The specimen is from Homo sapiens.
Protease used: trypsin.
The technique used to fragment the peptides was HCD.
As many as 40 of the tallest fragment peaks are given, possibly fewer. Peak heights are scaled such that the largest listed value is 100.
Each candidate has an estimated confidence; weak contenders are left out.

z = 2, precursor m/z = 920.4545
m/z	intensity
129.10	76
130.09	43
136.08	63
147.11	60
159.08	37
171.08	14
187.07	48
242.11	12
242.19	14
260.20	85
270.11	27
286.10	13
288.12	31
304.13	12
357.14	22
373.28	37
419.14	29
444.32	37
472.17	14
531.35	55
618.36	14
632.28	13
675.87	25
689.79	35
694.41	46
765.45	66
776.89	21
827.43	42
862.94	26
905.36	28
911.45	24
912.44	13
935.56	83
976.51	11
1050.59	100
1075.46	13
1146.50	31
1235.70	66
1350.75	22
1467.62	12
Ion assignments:
y1: 147.11
y2: 260.20
y3: 373.28
y4: 444.32
y5: 531.35
y6: 694.41
y7: 765.45
y9: 935.56
y10: 1050.59
y12: 1235.70
y12++: 618.36
y13: 1350.75
y13++: 675.87
y15++: 776.89
y16++: 827.43
y17++: 862.94
b2: 187.07
b3: 288.12
b9: 905.36
b11: 1075.46
b12: 1146.50
b15: 1467.62
y1-H2O: 129.10
y1-NH3: 130.09
y2-H2O: 242.19
b3-H2O: 270.11
b4-H2O: 357.14
b5-H2O: 472.17
b14-H2O++: 689.79
a2: 159.08
prec-H2O++: 911.45
internal TSDN(+0.98): 419.14
immonium Y: 136.08
Ranking:
1. DATSDN(+0.98)GKDGLAYSALLK (confident)
PTMs: deamidation on N6
Calculated monoisotopic mass: 1838.8898 Da
Explained intensity: 94%
Protein match: Fizzy-related protein homolog (FZR1, Q9UM11)
Protein positions: 79-96
Observed mass: 1838.894 Da
Order not shown by the fragments: S4-D5, G7-K8, G10-L11